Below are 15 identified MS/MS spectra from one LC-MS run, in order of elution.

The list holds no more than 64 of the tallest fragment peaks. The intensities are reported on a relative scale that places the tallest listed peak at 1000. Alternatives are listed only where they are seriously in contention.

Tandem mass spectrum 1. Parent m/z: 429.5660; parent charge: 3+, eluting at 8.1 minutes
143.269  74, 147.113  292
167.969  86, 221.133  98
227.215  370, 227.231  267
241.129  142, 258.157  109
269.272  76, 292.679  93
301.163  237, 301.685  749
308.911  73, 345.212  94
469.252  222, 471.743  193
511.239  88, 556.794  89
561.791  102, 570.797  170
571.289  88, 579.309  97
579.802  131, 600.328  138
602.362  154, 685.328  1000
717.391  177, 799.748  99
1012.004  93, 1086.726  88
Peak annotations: 147.113 (y(1)) | 345.212 (y(3)) | 602.362 (y(5)) | 301.685 (y(5)(2+)) | 717.391 (y(6)) | 600.328 (y(11)(2+)) | 301.163 (b(3)) | 469.252 (b(5)) | 685.328 (b(7)) | 471.743 (b(9)(2+)) | 570.797 (b(11)(2+)) | 292.679 (y(5)-H2O(2+)) | 561.791 (b(11)-H2O(2+)) | 258.157 (TR internal)
Putative IDs:
#1 SGRPATDTRPTK	very strong, 99%
Calculated monoisotopic mass: 1285.6739 Da | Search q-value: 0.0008 | Protein match: Matrin 3-like 1.2 isoform X1 (matr3l1.2, A0AC58H6E7) | Location: 426-437 | Residues whose order the peaks leave open: G2-R3, P4-A5, T8-R9, P10-T11

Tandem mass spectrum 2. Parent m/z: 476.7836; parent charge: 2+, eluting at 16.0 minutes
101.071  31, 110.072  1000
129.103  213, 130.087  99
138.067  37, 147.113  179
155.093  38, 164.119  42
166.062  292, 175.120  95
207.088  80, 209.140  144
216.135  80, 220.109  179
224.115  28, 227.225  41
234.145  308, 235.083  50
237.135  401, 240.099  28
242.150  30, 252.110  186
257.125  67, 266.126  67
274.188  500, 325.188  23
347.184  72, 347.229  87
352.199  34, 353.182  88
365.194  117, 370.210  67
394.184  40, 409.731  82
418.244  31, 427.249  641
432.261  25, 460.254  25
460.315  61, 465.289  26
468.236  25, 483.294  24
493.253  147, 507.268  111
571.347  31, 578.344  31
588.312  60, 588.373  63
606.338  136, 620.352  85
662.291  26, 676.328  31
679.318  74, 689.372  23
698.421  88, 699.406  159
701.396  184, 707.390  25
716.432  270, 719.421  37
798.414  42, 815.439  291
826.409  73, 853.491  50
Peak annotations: 147.113 (y(1)) | 234.145 (y(2)) | 347.229 (y(3)) | 460.315 (y(4)) | 588.373 (y(5)) | 716.432 (y(6)) | 853.491 (y(7)) | 427.249 (y(7)(2+)) | 237.135 (b(2)) | 365.194 (b(3)) | 493.253 (b(4)) | 606.338 (b(5)) | 719.421 (b(6)) | 129.103 (y(1)-H2O) | 130.087 (y(1)-NH3) | 216.135 (y(2)-H2O) | 571.347 (y(5)-NH3) | 698.421 (y(6)-H2O) | 699.406 (y(6)-NH3) | 418.244 (y(7)-H2O(2+)) | 347.184 (b(3)-H2O) | 209.140 (a(2)) | 578.344 (a(5)) | 242.150 (QL internal) | 257.125 (QQ internal) | 266.126 (HQ internal) | 370.210 (QQL internal) | 394.184 (HQQ internal) | 483.294 (QQLL internal) | 507.268 (HQQL internal) | 101.071 (Q immonium) | 110.072 (H immonium)
Putative IDs:
#1 VHQQLLSK	very strong, 99%
Calculated monoisotopic mass: 951.5502 Da | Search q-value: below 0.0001 | Residues whose order the peaks leave open: none
Probably mixed in: HNLQADVR, 2+, precursor 476.75. Ions: 175.120 (y(1)) | 252.110 (b(2)) | 274.188 (y(2)) | 460.254 (y(4)) | 588.312 (y(5)) | 679.318 (b(6)) | 701.396 (y(6)) | 815.439 (y(7))

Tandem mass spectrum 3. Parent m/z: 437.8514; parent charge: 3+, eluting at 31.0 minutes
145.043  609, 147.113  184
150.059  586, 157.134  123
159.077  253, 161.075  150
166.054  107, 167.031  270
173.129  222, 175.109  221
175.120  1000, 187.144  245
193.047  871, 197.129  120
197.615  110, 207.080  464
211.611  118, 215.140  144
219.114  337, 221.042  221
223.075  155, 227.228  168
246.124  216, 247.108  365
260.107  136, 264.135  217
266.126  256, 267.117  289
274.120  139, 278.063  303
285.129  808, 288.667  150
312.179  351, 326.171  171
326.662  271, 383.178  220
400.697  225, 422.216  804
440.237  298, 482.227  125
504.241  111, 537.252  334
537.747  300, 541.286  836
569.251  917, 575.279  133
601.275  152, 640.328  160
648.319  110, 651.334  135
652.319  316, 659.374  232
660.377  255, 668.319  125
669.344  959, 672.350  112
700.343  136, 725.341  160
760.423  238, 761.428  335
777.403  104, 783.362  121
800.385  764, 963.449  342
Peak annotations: 175.120 (y(1)) | 312.179 (y(2)) | 440.237 (y(3)) | 541.286 (y(4)) | 669.344 (y(5)) | 800.385 (y(6)) | 400.697 (y(6)(2+)) | 963.449 (y(7)) | 482.227 (y(7)(2+)) | 221.042 (b(2)) | 651.334 (y(5)-H2O) | 652.319 (y(5)-NH3) | 326.171 (y(5)-H2O(2+)) | 326.662 (y(5)-NH3(2+)) | 783.362 (y(6)-NH3) | 537.252 (y(8)-H2O(2+)) | 537.747 (y(8)-NH3(2+)) | 193.047 (a(2))
Putative IDs:
#1 AC[+45.9877]QYMQTQHR	strong, 90%
Protein match: Zona pellucida sperm-binding protein 3 isoform X1 (LOC137489883, A0AC58JMW9) | Location: 299-308

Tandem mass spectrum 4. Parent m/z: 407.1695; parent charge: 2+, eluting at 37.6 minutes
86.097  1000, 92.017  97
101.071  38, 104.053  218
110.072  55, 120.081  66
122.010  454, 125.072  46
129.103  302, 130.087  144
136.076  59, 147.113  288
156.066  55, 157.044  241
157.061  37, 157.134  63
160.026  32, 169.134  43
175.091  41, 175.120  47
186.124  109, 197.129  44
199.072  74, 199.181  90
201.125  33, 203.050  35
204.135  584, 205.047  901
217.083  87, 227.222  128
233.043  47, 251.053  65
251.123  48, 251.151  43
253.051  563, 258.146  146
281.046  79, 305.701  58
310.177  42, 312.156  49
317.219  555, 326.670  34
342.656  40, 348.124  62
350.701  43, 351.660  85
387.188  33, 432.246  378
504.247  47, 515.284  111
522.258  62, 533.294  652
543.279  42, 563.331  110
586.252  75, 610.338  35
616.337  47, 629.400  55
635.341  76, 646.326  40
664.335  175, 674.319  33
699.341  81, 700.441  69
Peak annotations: 147.113 (y(1)) | 204.135 (y(2)) | 317.219 (y(3)) | 432.246 (y(4)) | 533.294 (y(5)) | 664.335 (y(6)) | 281.046 (b(2)) | 129.103 (y(1)-H2O) | 130.087 (y(1)-NH3) | 186.124 (y(2)-H2O) | 515.284 (y(5)-H2O) | 258.146 (y(5)-H2O(2+)) | 646.326 (y(6)-H2O) | 122.010 (a(1)) | 253.051 (a(2)) | 199.072 (TD-H2O internal) | 217.083 (TD internal) | 348.124 (MTD internal) | 387.188 (TDLG internal) | 86.097 (L/I immonium) | 104.053 (M immonium)
Putative IDs:
#1 C[+45.9877]MTDLGK	strong, 90%
Protein match: Golgi apparatus protein 1 (glg1a, A0A8M1PU45) | Location: 609-615

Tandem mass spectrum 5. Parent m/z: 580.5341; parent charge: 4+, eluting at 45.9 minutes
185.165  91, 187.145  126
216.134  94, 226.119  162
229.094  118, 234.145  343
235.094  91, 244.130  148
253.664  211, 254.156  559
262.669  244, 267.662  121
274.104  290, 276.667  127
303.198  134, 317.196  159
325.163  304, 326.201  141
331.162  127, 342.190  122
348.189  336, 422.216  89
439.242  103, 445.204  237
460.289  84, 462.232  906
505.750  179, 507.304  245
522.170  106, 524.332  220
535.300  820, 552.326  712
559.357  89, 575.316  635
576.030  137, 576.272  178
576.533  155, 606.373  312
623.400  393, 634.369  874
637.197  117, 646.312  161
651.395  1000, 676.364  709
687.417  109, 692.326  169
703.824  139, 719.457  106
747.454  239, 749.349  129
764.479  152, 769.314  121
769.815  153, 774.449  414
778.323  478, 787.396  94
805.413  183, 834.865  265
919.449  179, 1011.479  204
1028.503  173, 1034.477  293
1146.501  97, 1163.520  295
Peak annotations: 234.145 (y(2)) | 348.189 (y(3)) | 462.232 (y(4)) | 575.316 (y(5)) | 676.364 (y(6)) | 805.413 (y(7)) | 919.449 (y(8)) | 1034.477 (y(9)) | 1163.520 (y(10)) | 646.312 (y(11)(2+)) | 703.824 (y(12)(2+)) | 778.323 (y(13)(2+)) | 834.865 (y(14)(2+)) | 342.190 (b(3)) | 439.242 (b(4)) | 552.326 (b(5)) | 276.667 (b(5)(2+)) | 651.395 (b(6)) | 326.201 (b(6)(2+)) | 764.479 (b(7)) | 1028.503 (b(9)) | 216.134 (y(2)-H2O) | 331.162 (y(3)-NH3) | 445.204 (y(4)-NH3) | 787.396 (y(7)-H2O) | 1146.501 (y(10)-NH3) | 769.314 (y(13)-H2O(2+)) | 769.815 (y(13)-NH3(2+)) | 325.163 (b(3)-NH3) | 422.216 (b(4)-NH3) | 535.300 (b(5)-NH3) | 267.662 (b(5)-H2O(2+)) | 634.369 (b(6)-NH3) | 317.196 (b(6)-H2O(2+)) | 747.454 (b(7)-NH3) | 1011.479 (b(9)-NH3) | 505.750 (b(9)-H2O(2+)) | 692.326 (b(12)-NH3(2+)) | 749.349 (b(13)-NH3(2+)) | 524.332 (a(5)) | 623.400 (a(6)) | 576.030 (prec-H2O(4+)) | 576.272 (prec-NH3(4+)) | 229.094 (NN internal) | 244.130 (DK internal) | 522.170 (C[+45.9877]DKE internal)
Putative IDs:
#1 QGRPIVIC[+45.9877]DKEDNETINNSK	strong, 90%
Protein match: Glutamine--fructose-6-phosphate aminotransferase [isomerizing] 1 isoform X1 (gfpt1, A0AC58G7W6) | Location: 614-633

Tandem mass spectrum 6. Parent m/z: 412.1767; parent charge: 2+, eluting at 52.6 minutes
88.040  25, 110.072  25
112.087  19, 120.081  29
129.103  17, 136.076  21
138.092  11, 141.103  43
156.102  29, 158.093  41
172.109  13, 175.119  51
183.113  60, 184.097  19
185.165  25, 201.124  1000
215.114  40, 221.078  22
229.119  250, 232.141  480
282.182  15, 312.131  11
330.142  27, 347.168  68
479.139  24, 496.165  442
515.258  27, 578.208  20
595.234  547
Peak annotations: 175.119 (y(1)) | 232.141 (y(2)) | 347.168 (y(3)) | 496.165 (y(4)) | 595.234 (y(5)) | 229.119 (b(2)) | 158.093 (y(1)-NH3) | 215.114 (y(2)-NH3) | 330.142 (y(3)-NH3) | 479.139 (y(4)-NH3) | 578.208 (y(5)-NH3) | 88.040 (a(1)) | 201.124 (a(2)) | 112.087 (R-NH3 immonium)
Putative IDs:
#1 DLVC[+45.9877]DGR	strong, 90%
Protein match: Uncharacterized protein si:dkey-88l16.3 isoform X1 (si:dkey-88l16.3, A0AC58GLH5)

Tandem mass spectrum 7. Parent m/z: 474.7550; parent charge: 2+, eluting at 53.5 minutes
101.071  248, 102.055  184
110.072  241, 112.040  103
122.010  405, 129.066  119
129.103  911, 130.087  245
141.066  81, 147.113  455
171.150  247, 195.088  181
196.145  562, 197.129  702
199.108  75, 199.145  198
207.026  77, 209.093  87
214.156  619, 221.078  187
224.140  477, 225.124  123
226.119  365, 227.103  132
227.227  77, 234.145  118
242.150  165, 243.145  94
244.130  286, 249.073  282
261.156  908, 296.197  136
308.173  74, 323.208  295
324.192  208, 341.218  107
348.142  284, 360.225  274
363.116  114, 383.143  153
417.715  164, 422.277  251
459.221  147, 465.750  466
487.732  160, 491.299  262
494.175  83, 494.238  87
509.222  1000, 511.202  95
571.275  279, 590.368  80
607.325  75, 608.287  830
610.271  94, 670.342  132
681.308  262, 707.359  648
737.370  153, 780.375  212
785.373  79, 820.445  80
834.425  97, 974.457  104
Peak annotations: 147.113 (y(1)) | 261.156 (y(2)) | 360.225 (y(3)) | 509.222 (y(4)) | 608.287 (y(5)) | 707.359 (y(6)) | 820.445 (y(7)) | 242.150 (b(2)) | 341.218 (b(3)) | 129.103 (y(1)-H2O) | 130.087 (y(1)-NH3) | 243.145 (y(2)-H2O) | 244.130 (y(2)-NH3) | 224.140 (b(2)-H2O) | 225.124 (b(2)-NH3) | 323.208 (b(3)-H2O) | 324.192 (b(3)-NH3) | 422.277 (b(4)-H2O) | 571.275 (b(5)-H2O) | 670.342 (b(6)-H2O) | 785.373 (b(7)-NH3) | 101.071 (a(1)) | 214.156 (a(2)) | 465.750 (prec-H2O(2+)) | 171.150 (VV-CO internal) | 199.145 (VV internal) | 221.078 (VC[+45.9877]-CO internal) | 249.073 (VC[+45.9877] internal) | 348.142 (VVC[+45.9877] internal) | 363.116 (C[+45.9877]VN internal)
Putative IDs:
#1 QLVVC[+45.9877]VNK	strong, 90%
Protein match: Elongation factor 1-alpha (eef1a1l3, Q7ZWA1) | Location: 172-179

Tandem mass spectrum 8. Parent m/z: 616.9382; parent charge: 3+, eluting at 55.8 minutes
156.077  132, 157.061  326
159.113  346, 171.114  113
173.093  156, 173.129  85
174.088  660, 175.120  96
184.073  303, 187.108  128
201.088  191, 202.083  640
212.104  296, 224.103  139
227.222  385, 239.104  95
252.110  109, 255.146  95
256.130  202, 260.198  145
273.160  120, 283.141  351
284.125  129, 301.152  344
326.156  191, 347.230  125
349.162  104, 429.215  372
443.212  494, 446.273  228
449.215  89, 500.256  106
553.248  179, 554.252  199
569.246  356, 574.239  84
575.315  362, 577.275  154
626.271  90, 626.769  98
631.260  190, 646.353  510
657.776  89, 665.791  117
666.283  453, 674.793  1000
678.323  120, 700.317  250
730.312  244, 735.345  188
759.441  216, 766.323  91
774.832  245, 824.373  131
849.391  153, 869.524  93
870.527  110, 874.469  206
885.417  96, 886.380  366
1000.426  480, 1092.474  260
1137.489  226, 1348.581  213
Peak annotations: 260.198 (y(2)) | 347.230 (y(3)) | 553.248 (y(5)) | 700.317 (y(6)) | 886.380 (y(8)) | 1000.426 (y(9)) | 1137.489 (y(10)) | 569.246 (y(10)(2+)) | 626.271 (y(11)(2+)) | 1348.581 (y(12)) | 674.793 (y(12)(2+)) | 774.832 (y(14)(2+)) | 824.373 (y(15)(2+)) | 202.083 (b(2)) | 301.152 (b(3)) | 849.391 (b(8)) | 665.791 (y(12)-H2O(2+)) | 666.283 (y(12)-NH3(2+)) | 730.312 (y(13)-H2O(2+)) | 766.323 (y(14)-NH3(2+)) | 184.073 (b(2)-H2O) | 283.141 (b(3)-H2O) | 284.125 (b(3)-NH3) | 174.088 (a(2)) | 273.160 (a(3)) | 159.113 (SV-CO internal) | 171.114 (VA internal) | 173.093 (AE-CO internal) | 187.108 (SV internal) | 201.088 (AE internal) | 212.104 (PN internal) | 252.110 (NH internal) | 349.162 (PNH internal) | 626.769 (y(11)(2+)+i)
Putative IDs:
#1 NSVAEPNHNGEFGC[+45.9877]SLK	strong, 90%
Protein match: Plasma membrane calcium-transporting ATPase 1 isoform X1 (atp2b1a, A0AC58J5Q6) | Location: 11-27
Probably mixed in: RYEQTGNQDLAEALSR, 3+, precursor 617.64. Ions: 175.120 (y(1)) | 446.273 (y(4)) | 449.215 (b(3)) | 575.315 (y(5)) | 577.275 (b(4)) | 646.353 (y(6)) | 678.323 (b(5)) | 735.345 (b(6)) | 759.441 (y(7)) | 874.469 (y(8)) | 1092.474 (b(9))

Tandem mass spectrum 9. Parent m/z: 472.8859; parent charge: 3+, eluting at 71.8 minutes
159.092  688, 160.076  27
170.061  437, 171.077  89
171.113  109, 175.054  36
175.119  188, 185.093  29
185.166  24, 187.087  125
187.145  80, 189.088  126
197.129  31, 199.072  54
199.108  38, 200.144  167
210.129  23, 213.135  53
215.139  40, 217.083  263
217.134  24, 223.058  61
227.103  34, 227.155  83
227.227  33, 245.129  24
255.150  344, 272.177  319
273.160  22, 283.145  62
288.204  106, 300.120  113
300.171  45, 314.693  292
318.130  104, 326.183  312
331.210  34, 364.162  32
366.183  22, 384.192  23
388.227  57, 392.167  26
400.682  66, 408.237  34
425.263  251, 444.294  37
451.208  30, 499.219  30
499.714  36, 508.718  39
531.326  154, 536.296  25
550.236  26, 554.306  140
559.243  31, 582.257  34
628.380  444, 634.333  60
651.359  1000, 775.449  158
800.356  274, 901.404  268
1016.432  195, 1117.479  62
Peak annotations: 175.119 (y(1)) | 288.204 (y(2)) | 425.263 (y(3)) | 213.135 (y(3)(2+)) | 554.306 (y(4)) | 651.359 (y(5)) | 326.183 (y(5)(2+)) | 800.356 (y(6)) | 400.682 (y(6)(2+)) | 901.404 (y(7)) | 451.208 (y(7)(2+)) | 1016.432 (y(8)) | 508.718 (y(8)(2+)) | 1117.479 (y(9)) | 559.243 (y(9)(2+)) | 300.171 (b(2)) | 408.237 (y(3)-NH3) | 536.296 (y(4)-H2O) | 634.333 (y(5)-NH3) | 392.167 (y(6)-NH3(2+)) | 499.714 (y(8)-H2O(2+)) | 550.236 (y(9)-H2O(2+)) | 272.177 (a(2)) | 187.145 (LT-CO internal) | 189.088 (TD-CO internal) | 197.129 (LT-H2O internal) | 199.072 (TD-H2O internal) | 199.108 (PE-CO internal) | 215.139 (LT internal) | 217.083 (TD internal) | 227.103 (PE internal) | 300.120 (TDT-H2O internal) | 318.130 (TDT internal) | 364.162 (PEH internal) | 159.092 (W immonium)
Putative IDs:
#1 WLTDTC[+45.9877]PEHLR	strong, 90%
Protein match: Tetraspanin (cd81a, Q6PFU1) | Location: 174-184

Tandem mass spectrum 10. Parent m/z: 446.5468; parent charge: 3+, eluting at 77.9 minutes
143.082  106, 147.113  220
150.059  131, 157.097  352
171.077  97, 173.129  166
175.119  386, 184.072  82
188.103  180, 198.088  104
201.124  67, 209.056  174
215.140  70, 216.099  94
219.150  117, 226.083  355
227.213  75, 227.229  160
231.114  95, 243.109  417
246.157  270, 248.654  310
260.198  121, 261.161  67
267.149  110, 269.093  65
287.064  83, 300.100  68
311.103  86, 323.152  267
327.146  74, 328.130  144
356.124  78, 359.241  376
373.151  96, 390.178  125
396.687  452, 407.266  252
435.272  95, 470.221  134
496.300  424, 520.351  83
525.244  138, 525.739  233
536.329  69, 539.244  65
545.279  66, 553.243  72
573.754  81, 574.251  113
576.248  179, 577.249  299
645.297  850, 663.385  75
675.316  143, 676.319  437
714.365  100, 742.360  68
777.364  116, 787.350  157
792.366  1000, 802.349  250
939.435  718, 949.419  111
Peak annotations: 175.119 (y(1)) | 246.157 (y(2)) | 359.241 (y(3)) | 496.300 (y(4)) | 248.654 (y(4)(2+)) | 645.297 (y(5)) | 323.152 (y(5)(2+)) | 792.366 (y(6)) | 396.687 (y(6)(2+)) | 939.435 (y(7)) | 470.221 (y(7)(2+)) | 157.097 (b(2)) | 525.739 (y(8)-NH3(2+)) | 243.109 (NQ internal) | 287.064 (C[+45.9877]H internal) | 390.178 (NQF internal)
Putative IDs:
#1 GVNQFFC[+45.9877]HLAR	strong, 90%

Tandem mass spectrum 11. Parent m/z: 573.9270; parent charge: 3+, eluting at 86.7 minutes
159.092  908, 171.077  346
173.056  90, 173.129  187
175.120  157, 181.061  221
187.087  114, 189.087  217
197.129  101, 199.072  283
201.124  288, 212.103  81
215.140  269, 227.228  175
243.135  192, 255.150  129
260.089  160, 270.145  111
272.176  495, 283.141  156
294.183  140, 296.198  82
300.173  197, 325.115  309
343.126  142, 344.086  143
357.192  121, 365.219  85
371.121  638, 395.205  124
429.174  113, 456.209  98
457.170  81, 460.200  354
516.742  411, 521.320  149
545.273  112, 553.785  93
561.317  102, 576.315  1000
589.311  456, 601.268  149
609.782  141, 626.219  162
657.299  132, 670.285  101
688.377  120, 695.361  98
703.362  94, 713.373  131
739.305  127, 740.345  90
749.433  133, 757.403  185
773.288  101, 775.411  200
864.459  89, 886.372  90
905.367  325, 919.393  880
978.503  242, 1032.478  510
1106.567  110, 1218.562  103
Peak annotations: 294.183 (y(2)) | 365.219 (y(3)) | 576.315 (y(5)) | 713.373 (y(6)) | 357.192 (y(6)(2+)) | 919.393 (y(8)) | 460.200 (y(8)(2+)) | 1032.478 (y(9)) | 516.742 (y(9)(2+)) | 1218.562 (y(10)) | 609.782 (y(10)(2+)) | 601.268 (y(10)-NH3(2+)) | 199.072 (b(2)-H2O) | 371.121 (b(4)-H2O) | 670.285 (b(6)-H2O) | 189.087 (a(2)) | 173.056 (GD internal) | 212.103 (PN internal) | 260.089 (SGD internal) | 272.176 (LW-CO internal) | 283.141 (PNA internal) | 300.173 (LW internal) | 344.086 (GC[+45.9877]H internal) | 457.170 (LGC[+45.9877]H internal) | 159.092 (W immonium)
Putative IDs:
#1 ESGDLWLGC[+45.9877]HPNAFK	strong, 90%
Protein match: Paraoxonase (pon3.1, E7FFZ8) | Location: 276-290

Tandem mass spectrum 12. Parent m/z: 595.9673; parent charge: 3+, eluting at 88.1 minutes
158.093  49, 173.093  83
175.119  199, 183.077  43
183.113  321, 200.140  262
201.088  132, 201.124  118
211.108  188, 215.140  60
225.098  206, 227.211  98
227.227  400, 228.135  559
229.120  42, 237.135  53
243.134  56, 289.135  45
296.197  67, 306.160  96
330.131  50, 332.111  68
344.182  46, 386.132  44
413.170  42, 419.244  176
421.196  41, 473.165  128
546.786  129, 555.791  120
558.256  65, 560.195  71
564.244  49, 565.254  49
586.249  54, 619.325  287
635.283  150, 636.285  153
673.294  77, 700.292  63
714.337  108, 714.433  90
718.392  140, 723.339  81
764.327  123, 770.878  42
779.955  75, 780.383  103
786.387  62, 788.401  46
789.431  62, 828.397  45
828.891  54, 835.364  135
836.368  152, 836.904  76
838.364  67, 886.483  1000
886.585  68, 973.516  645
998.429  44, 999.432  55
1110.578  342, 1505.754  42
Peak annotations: 175.119 (y(1)) | 306.160 (y(2)) | 419.244 (y(3)) | 619.325 (y(5)) | 718.392 (y(6)) | 789.431 (y(7)) | 886.483 (y(8)) | 973.516 (y(9)) | 1110.578 (y(10)) | 555.791 (y(10)(2+)) | 723.339 (y(13)(2+)) | 836.904 (y(15)(2+)) | 228.135 (b(2)) | 158.093 (y(1)-NH3) | 289.135 (y(2)-NH3) | 546.786 (y(10)-H2O(2+)) | 714.337 (y(13)-H2O(2+)) | 770.878 (y(14)-H2O(2+)) | 828.397 (y(15)-NH3(2+)) | 211.108 (b(2)-NH3) | 200.140 (a(2)) | 173.093 (AE-CO internal) | 183.077 (AE-H2O internal) | 183.113 (LS-H2O internal) | 201.088 (AE internal) | 201.124 (LS internal) | 215.140 (EL-CO internal) | 225.098 (HS internal) | 237.135 (VH internal) | 243.134 (EL internal) | 386.132 (C[+45.9877]VH internal) | 473.165 (SC[+45.9877]VH internal)
Putative IDs:
#1 LNLSC[+45.9877]VHSPAVAELMR	strong, 90%
Protein match: Nucleolar protein 58 (nop58, Q6P6X6) | Location: 103-118

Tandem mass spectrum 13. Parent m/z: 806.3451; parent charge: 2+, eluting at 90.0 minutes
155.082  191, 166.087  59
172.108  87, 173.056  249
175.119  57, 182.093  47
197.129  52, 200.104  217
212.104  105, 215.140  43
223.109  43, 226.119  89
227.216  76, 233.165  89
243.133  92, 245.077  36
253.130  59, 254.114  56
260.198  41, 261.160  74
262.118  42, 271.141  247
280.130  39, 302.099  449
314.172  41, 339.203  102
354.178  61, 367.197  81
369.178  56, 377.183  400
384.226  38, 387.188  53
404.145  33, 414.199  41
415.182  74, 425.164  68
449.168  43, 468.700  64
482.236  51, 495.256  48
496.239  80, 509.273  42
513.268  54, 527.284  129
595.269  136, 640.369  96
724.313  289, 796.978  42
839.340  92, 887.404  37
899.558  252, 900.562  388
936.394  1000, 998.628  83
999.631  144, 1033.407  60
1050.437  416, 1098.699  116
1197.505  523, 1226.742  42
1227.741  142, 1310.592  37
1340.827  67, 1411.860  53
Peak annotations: 175.119 (y(1)) | 425.164 (y(3)) | 595.269 (y(5)) | 724.313 (y(6)) | 839.340 (y(7)) | 936.394 (y(8)) | 468.700 (y(8)(2+)) | 1050.437 (y(9)) | 1197.505 (y(10)) | 1310.592 (y(11)) | 173.056 (b(2)) | 302.099 (b(3)) | 415.182 (b(4)) | 1033.407 (y(9)-NH3) | 387.188 (a(4)) | 212.104 (NP internal) | 215.140 (EI-CO internal) | 233.165 (IF-CO internal) | 243.133 (EI internal) | 245.077 (DE internal) | 261.160 (IF internal) | 262.118 (FN internal)
Putative IDs:
#1 GDEIFNPDEGIC[+45.9877]TR	strong, 90%
Protein match: Importin-9 (ipo9, Q6PCR2) | Location: 887-900
Probably mixed in: QAAIEVVPSASALIIK, 2+, precursor 805.48. Ions: 200.104 (b(2)) | 260.198 (y(2)) | 271.141 (b(3)) | 384.226 (b(4)) | 513.268 (b(5)) | 899.558 (y(9)) | 998.628 (y(10)) | 1226.742 (y(12))

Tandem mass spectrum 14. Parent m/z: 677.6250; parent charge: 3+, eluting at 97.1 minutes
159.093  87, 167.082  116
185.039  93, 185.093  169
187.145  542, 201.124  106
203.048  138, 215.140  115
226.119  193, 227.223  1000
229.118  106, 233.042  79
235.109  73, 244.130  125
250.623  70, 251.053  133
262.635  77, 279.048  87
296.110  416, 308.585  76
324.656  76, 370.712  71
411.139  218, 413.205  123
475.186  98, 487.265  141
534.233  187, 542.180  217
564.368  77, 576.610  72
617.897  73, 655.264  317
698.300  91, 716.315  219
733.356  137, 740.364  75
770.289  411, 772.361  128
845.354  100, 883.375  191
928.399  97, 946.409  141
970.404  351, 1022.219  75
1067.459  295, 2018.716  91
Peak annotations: 296.110 (y(2)) | 411.139 (y(3)) | 542.180 (y(4)) | 655.264 (y(5)) | 770.289 (y(6)) | 883.375 (y(7)) | 970.404 (y(8)) | 1067.459 (y(9)) | 534.233 (y(9)(2+)) | 279.048 (b(2)) | 716.315 (b(6)-H2O) | 845.354 (b(7)-H2O) | 946.409 (b(8)-H2O) | 251.053 (a(2)) | 167.082 (PS-H2O internal) | 185.093 (PS internal) | 201.124 (SL internal) | 229.118 (LD internal) | 244.130 (DK internal) | 413.205 (PSLD internal) | 475.186 (DLMD internal)
Putative IDs:
#1 EC[+45.9877]LDKVETPSLDLMDC[+45.9877]K	strong, 90%
Protein match: Novel protein (si:dkey-238c7.16, A3KNR2) | Location: 166-182

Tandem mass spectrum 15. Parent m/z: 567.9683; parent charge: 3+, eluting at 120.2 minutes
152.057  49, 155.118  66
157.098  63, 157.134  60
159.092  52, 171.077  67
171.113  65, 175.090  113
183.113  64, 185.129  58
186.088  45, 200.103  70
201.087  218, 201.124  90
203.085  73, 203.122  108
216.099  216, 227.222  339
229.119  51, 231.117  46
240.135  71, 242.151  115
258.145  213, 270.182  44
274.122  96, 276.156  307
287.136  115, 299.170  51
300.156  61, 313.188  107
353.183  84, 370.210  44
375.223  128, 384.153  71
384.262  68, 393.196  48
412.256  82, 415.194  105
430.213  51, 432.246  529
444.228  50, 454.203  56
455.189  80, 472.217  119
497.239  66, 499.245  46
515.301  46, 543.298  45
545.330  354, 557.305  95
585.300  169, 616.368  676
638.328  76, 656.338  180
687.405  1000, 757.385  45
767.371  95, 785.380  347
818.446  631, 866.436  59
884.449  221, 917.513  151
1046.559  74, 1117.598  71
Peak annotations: 276.156 (y(2)) | 375.223 (y(3)) | 432.246 (y(4)) | 545.330 (y(5)) | 616.368 (y(6)) | 687.405 (y(7)) | 818.446 (y(8)) | 917.513 (y(9)) | 1046.559 (y(10)) | 1117.598 (y(11)) | 216.099 (b(3)) | 287.136 (b(4)) | 415.194 (b(5)) | 472.217 (b(6)) | 585.300 (b(7)) | 656.338 (b(8)) | 785.380 (b(9)) | 884.449 (b(10)) | 258.145 (y(2)-H2O) | 454.203 (b(6)-H2O) | 455.189 (b(6)-NH3) | 638.328 (b(8)-H2O) | 767.371 (b(9)-H2O) | 866.436 (b(10)-H2O) | 557.305 (a(7)) | 757.385 (a(9)) | 157.098 (GV internal) | 157.134 (LA-CO internal) | 171.113 (GL internal) | 175.090 (MA-CO internal) | 185.129 (LA internal) | 186.088 (QG internal) | 200.103 (AQ internal) | 201.087 (AE internal) | 201.124 (EV-CO internal) | 203.085 (MA internal) | 203.122 (VM-CO internal) | 229.119 (EV internal) | 231.117 (VM internal) | 242.151 (GLA internal) | 270.182 (LGV internal) | 274.122 (MAA internal) | 299.170 (QGL internal) | 300.156 (AEV internal) | 313.188 (AALG internal) | 370.210 (AQGL internal)
Putative IDs:
#1 SGAAQGLAEVMAALGVEK	very strong, 99%
Calculated monoisotopic mass: 1700.8767 Da | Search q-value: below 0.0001 | Protein match: Stalled ribosome sensor GCN1 (gcn1, A0AC58G8S1) | Location: 1710-1727 | Residues whose order the peaks leave open: S1-A3, E17-K18

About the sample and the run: Sample origin: Danio rerio. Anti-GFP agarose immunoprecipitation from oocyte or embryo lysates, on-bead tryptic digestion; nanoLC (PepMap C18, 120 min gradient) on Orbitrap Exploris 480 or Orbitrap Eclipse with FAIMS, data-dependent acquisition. Enzyme used for proteolysis: trypsin. Which fragmentation method? HCD.